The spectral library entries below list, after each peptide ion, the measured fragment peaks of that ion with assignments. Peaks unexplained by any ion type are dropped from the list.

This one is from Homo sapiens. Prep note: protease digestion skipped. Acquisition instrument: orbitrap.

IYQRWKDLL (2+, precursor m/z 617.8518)
86.095	100	immonium L/I
101.071	9	immonium Q
132.101	6	y1
136.076	78	immonium Y
159.091	2	immonium W
201.123	13	internal-DL-CO
229.119	7	internal-DL
245.185	6	y2
249.159	30	a2
277.154	3	b2
561.310	16	b4
599.339	3	internal-QRWK
747.391	2	b5
830.494	3	y6
875.489	16	b6
940.534	2	y7-H2O
958.542	23	y7
972.499	7	b7-H2O
990.521	57	b7
1075.603	19	a8
1103.586	17	b8
1121.606	13	y8
1234.688	66	prec
Reliability: confident, 99%

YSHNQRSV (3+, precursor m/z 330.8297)
72.082	7	immonium V
84.045	1	immonium Q-NH3
87.055	2	immonium N
110.071	14	immonium H
118.086	2	y1
136.076	100	immonium Y
197.103	6	internal-SH-CO
205.117	2	y2
207.088	2	internal-SH-H2O
225.098	33	internal-SH
339.142	2	internal-SHN
361.219	3	y3
362.180	2	y6-NH3^2+
385.172	1	b6-NH3^2+
399.211	2	internal-NQR
405.203	2	y7-H2O^2+
405.697	7	y7-NH3^2+
472.255	2	y4-NH3
489.279	9	y4
586.295	8	y5-NH3
603.320	50	y5
740.378	27	y6
827.411	39	y7
Reliability: confident, 99%

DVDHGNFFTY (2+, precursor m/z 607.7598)
110.071	13	immonium H
120.081	100	immonium F
136.076	65	immonium Y
182.081	56	y1
187.108	11	a2
221.128	2	internal-FT-CO
249.123	5	internal-FT
265.118	7	y2-H2O
283.128	30	y2
412.186	2	y3-H2O
439.192	4	a4
467.188	10	b4
524.215	6	b5
610.260	2	a6
638.252	32	b6
757.322	20	a7
768.296	4	b7-NH3
785.319	59	b7
904.394	12	a8
932.388	21	b8
1015.426	4	b9-H2O
Reliability: confident, 99%